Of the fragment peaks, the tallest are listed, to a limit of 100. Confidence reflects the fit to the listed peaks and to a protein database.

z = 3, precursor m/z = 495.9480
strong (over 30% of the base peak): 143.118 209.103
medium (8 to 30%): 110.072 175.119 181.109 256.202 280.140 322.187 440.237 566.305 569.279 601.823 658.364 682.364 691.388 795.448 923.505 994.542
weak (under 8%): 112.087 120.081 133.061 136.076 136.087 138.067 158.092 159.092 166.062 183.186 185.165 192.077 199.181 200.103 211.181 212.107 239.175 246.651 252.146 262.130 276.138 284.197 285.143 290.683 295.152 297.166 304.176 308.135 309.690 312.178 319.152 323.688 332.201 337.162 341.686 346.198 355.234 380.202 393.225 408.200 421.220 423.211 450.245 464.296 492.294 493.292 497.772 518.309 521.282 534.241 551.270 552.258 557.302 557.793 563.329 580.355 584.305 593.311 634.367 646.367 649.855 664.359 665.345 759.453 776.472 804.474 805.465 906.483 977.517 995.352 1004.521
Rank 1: [Carbamidomethyl]-IIAHAQLLEQHR (90%)
Mods: carbamidomethylation on the N-terminus
Molecular formula: C65H108N22O18
Calculated mass: 1484.8212 Da
Intensity explained: 84%
Backbone bonds with an ion: 11 of 11
Protein: Multifunctional protein CAD (CAD, P27708)
Organism: Homo sapiens
Neutral mass: 1484.822 Da
Peak annotations: {"immonium H": 110.072, "immonium R-NH3": 112.087, "a1": 143.118, "y1-NH3": 158.092, "y1": 175.119, "int(AH-CO)": 181.109, "int(AQ)": 200.103, "int(AH)": 209.103, "y3-NH3 2+": 212.107, "b4 2+": 246.651, "a2": 256.202, "y4-H2O 2+": 276.138, "int(AHA)": 280.140, "b2": 284.197, "y4 2+": 285.143, "y2-NH3": 295.152, "y2": 312.178, "int(IAH)": 322.187, "int(HAQ)": 337.162, "y5 2+": 341.686, "b6 2+": 346.198, "b3": 355.234, "int(IAHA)": 393.225, "int(AHAQ)": 408.200, "y3-NH3": 423.211, "y3": 440.237, "int(HAQL)": 450.245, "a4": 464.296, "b4": 492.294, "y8 2+": 497.772, "y4-H2O": 551.270, "y4-NH3": 552.258, "y9-H2O 2+": 557.302, "y9-NH3 2+": 557.793, "b5": 563.329, "y9 2+": 566.305, "y4": 569.279, "y10-NH3 2+": 593.311, "y10 2+": 601.823, "y11-NH3 2+": 649.855, "y11 2+": 658.364, "y5-H2O": 664.359, "y5": 682.364, "b6": 691.388, "a7": 776.472, "y6": 795.448, "b7": 804.474, "y7-NH3": 906.483, "y7": 923.505, "y8-NH3": 977.517, "y8": 994.542}

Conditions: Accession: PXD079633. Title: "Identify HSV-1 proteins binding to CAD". Organism(s): Homo sapiens. Recorded for this sample: strain: HEK293T; material: cell lysate; genotype: overexpression of Flag-tagged CAD; treatment: HSV-1 infection. Digestion: trypsin. The mass spectrometer used was Q Exactive, with HCD as the fragmentation method.